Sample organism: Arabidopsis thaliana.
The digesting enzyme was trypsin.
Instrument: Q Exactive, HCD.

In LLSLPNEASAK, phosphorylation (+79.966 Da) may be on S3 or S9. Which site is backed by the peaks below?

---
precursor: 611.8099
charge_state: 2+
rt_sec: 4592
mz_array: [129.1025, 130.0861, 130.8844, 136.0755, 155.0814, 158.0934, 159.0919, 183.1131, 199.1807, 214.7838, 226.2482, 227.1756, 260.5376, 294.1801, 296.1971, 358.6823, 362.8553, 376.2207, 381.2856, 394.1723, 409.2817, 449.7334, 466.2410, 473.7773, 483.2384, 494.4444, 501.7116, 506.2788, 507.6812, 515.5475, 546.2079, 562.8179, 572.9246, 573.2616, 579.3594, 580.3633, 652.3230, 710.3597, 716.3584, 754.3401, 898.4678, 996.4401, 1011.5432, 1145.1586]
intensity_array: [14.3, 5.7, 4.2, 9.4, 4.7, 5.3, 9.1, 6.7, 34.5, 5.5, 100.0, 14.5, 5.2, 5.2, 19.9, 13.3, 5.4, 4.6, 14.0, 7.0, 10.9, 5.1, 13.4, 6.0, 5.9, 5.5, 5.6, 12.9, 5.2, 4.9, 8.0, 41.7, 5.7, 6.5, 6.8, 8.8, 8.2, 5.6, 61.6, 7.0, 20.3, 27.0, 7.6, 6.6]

y(7)++ at 358.6823, b(3) at 394.1723 and y(7) at 716.3584 can be explained by S3 but not by S9. The site is S3: LLS(+79.97)LPNEASAK.

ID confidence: secure, 99%
Labelled peaks: y(1)-H2O at 129.1025, y(1)-NH3 at 130.0861, a(2) at 199.1807, b(2) at 227.1756, b(3)-H3PO4 at 296.1971, y(7)++ at 358.6823, y(4) at 376.2207, b(3) at 394.1723, b(4)-H3PO4 at 409.2817, y(9)-H3PO4++ at 449.7334, y(10)-H3PO4++ at 506.2788, precursor-H3PO4++ at 562.8179, y(7) at 716.3584, y(9)-H3PO4 at 898.4678, y(9) at 996.4401, y(10)-H3PO4 at 1011.5432